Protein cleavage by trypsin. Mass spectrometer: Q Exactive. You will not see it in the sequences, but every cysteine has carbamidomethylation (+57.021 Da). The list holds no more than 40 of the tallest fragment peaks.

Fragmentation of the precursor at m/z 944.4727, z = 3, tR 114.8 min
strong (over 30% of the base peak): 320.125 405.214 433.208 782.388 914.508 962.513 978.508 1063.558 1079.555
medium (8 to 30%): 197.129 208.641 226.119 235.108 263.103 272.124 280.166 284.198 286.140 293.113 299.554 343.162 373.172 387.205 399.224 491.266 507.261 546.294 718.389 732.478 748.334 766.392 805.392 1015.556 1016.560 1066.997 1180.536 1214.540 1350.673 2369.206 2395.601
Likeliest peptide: FDGILGMAYETISVDGVTPVFQNMVK - 0.90
Modifications: none | Formula: C128H199N29O39S2 | Calculated monoisotopic mass: 2830.3921 Da | Cleavages seen: 9 of 25 | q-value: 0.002 | Precursor neutral mass: 2830.396 Da | Residues the ladder does not order: F1-D2, G6-A8, Y9-V17, P19-V20, F21-Q22, N23-K26
Annotation: 235.108: a2, 263.103: b2, 272.124: VDG internal, 284.198: GIL internal, 286.140: DGI internal, 320.125: b3, 373.172: DGVT internal, 399.224: DGIL internal, 405.214: a4, 433.208: b4, 491.266: y4, 546.294: b5, 766.392: y6, 805.392: b8, 962.513: y8, 1063.558: y9, 1180.536: b11-H2O